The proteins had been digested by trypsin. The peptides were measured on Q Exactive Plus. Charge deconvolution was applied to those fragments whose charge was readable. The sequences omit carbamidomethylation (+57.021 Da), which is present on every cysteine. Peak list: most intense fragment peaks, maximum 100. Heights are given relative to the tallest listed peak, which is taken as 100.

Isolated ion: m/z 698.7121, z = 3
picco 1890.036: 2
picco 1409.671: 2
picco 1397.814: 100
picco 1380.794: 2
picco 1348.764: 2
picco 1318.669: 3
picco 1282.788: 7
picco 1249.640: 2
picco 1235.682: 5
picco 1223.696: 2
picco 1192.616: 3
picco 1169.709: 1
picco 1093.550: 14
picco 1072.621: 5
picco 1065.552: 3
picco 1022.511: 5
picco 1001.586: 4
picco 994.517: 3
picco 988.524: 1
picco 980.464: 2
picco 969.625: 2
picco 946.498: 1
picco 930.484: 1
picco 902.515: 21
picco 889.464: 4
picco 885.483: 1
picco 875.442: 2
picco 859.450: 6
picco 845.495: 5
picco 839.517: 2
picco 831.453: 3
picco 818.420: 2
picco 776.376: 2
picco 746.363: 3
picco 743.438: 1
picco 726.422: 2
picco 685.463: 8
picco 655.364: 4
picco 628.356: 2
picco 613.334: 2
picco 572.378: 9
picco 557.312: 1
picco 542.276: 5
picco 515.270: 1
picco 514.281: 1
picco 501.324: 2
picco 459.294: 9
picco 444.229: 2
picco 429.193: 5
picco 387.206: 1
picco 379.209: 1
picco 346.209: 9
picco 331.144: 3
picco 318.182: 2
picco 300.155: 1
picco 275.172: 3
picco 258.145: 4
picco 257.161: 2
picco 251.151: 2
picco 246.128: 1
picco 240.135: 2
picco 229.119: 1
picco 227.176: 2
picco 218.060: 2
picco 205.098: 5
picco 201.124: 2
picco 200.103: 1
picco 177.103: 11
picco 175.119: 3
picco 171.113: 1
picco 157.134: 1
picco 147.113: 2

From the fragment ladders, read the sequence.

The precursor sits at m/z 698.7121 with charge 3+, so the neutral mass is 2093.114 Da.

y ions, from the C-terminus, starting at water plus a proton (19.018):
y1 147.113: +128.095 = K
y2 275.172: +128.059 = Q
y3 346.209: +71.037 = A
y4 459.294: +113.085 = L/I
y5 572.378: +113.084 = L/I
y6 685.463: +113.085 = L/I
y7 845.495: +160.032 = C(+57.02)
y8 902.515: +57.020 = G
y9 1001.586: +99.071 = V
y10 1072.621: +71.035 = A
y11 1235.682: +163.061 = Y
y12 1348.764: +113.082 = L/I
y? 1890.036: +541.272 = a stretch of undetermined residues
Step from the last y ion to MH+: 204.09 = a gap, perhaps F + G

Starting from a proton (1.007), the b series reads from the N-terminus:
b2 205.098: +204.091 = a gap, perhaps F + G
b3 318.182: +113.084 = L/I
b? 746.363: +428.181 = a stretch of undetermined residues
b? 859.450: +113.087 = L/I
b? 1022.511: +163.061 = Y
b? 1093.550: +71.039 = A
b? 1192.616: +99.066 = V
b? 1249.640: +57.024 = G
b? 1409.671: +160.031 = C(+57.02)

Result: [204.091 Da]L[428.181 Da]LYAVGCLLLAQK, incomplete where a mass is shown. L = Leu or Ile.

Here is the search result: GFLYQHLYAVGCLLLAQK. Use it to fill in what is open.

GF accounts for the 204.091 gap (calc. 204.090).
YQH accounts for the 428.181 gap (calc. 428.181).
Its calculated mass is 2093.113 Da, and the precursor gives 2093.114.

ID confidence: 99%
Marked peaks: 902.515 = y8, 1093.550 = b9, 177.103 = a2, 459.294 = y4, 572.378 = y5, 346.209 = y3, 685.463 = y6, 859.450 = b7, 1022.511 = b8, 845.495 = y7, 542.276 = internal-LYQH, 1235.682 = y11, 1072.621 = y10, 205.098 = b2, 258.145 = y2-17, 1001.586 = y9, 994.517 = a8, 275.172 = y2, 331.144 = internal-GCL, 746.363 = b6, 1192.616 = b10, 831.453 = a7, 1065.552 = a9, 1409.671 = b12, 218.060 = internal-GC, 444.229 = internal-GCLL, 147.113 = y1, 818.420 = b14^2+, 318.182 = b3, 257.161 = y2-18, 251.151 = internal-HL, 1348.764 = y12, 1890.036 = y16, 1249.640 = b11, 227.176 = internal-LL, 387.206 = internal-CLL, 885.483 = y8-17, 379.209 = internal-QHL, 171.113 = internal-AV, 200.103 = internal-AQ